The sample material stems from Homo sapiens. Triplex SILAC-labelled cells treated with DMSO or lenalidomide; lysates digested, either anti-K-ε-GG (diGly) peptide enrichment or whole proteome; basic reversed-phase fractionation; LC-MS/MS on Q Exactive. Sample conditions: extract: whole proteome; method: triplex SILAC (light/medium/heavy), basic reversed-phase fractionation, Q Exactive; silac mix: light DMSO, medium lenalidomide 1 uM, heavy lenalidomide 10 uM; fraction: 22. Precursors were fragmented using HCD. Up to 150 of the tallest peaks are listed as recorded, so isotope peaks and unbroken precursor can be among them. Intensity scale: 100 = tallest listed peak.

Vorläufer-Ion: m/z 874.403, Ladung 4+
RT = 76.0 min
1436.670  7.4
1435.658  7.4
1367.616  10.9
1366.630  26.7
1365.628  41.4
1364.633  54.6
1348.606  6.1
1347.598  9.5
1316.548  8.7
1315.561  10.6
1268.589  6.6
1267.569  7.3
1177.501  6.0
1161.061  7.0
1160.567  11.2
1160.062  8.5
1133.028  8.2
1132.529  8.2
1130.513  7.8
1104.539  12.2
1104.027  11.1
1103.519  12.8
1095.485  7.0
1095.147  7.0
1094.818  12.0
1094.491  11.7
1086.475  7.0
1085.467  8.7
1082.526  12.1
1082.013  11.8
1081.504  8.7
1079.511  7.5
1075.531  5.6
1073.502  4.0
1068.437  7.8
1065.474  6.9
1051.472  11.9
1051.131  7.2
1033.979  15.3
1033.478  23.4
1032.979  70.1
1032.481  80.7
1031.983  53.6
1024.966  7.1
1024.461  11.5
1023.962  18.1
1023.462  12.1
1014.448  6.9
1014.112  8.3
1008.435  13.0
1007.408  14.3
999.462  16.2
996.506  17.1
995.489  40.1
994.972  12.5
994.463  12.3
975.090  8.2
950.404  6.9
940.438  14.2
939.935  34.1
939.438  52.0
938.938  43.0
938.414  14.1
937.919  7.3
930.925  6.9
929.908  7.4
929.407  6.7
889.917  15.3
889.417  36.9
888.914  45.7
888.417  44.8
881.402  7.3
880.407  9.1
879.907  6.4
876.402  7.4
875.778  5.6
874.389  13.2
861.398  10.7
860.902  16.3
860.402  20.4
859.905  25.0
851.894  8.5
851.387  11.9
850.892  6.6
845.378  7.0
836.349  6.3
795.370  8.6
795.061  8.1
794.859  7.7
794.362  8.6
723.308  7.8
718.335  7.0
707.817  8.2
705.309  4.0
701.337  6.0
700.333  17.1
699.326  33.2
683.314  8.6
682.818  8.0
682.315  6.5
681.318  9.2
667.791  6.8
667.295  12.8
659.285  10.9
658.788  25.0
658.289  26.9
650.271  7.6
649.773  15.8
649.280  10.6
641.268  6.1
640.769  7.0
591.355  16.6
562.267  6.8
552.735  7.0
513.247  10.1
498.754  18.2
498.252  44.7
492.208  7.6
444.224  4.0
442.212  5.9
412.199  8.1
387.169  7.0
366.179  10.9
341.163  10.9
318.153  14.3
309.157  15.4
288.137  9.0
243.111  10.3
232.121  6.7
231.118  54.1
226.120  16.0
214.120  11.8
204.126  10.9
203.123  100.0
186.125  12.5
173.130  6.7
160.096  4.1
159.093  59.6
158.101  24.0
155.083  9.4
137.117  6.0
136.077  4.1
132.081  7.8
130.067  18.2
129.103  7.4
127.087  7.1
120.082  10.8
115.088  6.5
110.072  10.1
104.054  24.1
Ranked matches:
  MVSSSTENNGPQTVWTGPWAPHMNSVHMNQLG | 99%
Theoretical neutral mass: 3493.5602 Da
Intensity explained: 62%
Taxon: Homo sapiens
Stretches of unproven order: M1-V2, T6-N8, P11-T13, P18-W19, N24-V26, M28-G32
Marked peaks: 562.267 is y5; 699.326 is y6; 999.462 is y9; 1130.513 is y10; 1267.569 is y11; 1364.633 is y12; 682.818 is y12++; 1435.658 is y13; 718.335 is y13++; 859.905 is y15++; 888.417 is y16++; 938.938 is y17++; 1031.983 is y18++; 1081.504 is y19++; 231.118 is b2; 318.153 is b3; 492.208 is b5; 836.349 is b8; 950.404 is b9; 1007.408 is b10; 1347.598 is y12-NH3; 850.892 is y15-H2O++; 851.387 is y15-NH3++; 879.907 is y16-NH3++; 1023.462 is y18-NH3++; 387.169 is b4-H2O; 1315.561 is b13-H2O; 1316.548 is b13-NH3; 203.123 is a2; 127.087 is internal GP-CO; 155.083 is internal GP; 226.120 is internal PQ; 243.111 is internal NQ; 288.137 is internal WT; 341.163 is internal GPW; 412.199 is internal GPWA; 442.212 is internal WTGP; 444.224 is internal VWTG; 104.054 is imm. M; 110.072 is imm. H; 159.093 is imm. W; 160.096 is imm. W 13C; 204.126 is a2 13C; 232.121 is b2 13C; 683.314 is y12++ 13C; 700.333 is y6 13C; 701.337 is y6 13C2; 851.894 is y15-NH3++ 13C; 860.402 is y15++ 13C; 860.902 is y15++ 13C2; 861.398 is y15++ 13C3; 880.407 is y16-NH3++ 13C; 888.914 is y16++ 13C; 889.417 is y16++ 13C2; 889.917 is y16++ 13C3; 939.438 is y17++ 13C; 939.935 is y17++ 13C2; 940.438 is y17++ 13C3; 1023.962 is y18-NH3++ 13C; 1024.461 is y18-NH3++ 13C2; 1024.966 is y18-NH3++ 13C3; 1032.481 is y18++ 13C; 1032.979 is y18++ 13C2; 1033.478 is y18++ 13C3; 1082.013 is y19++ 13C; 1348.606 is y12-NH3 13C; 1365.628 is y12 13C; 1366.630 is y12 13C2; 1436.670 is y13 13C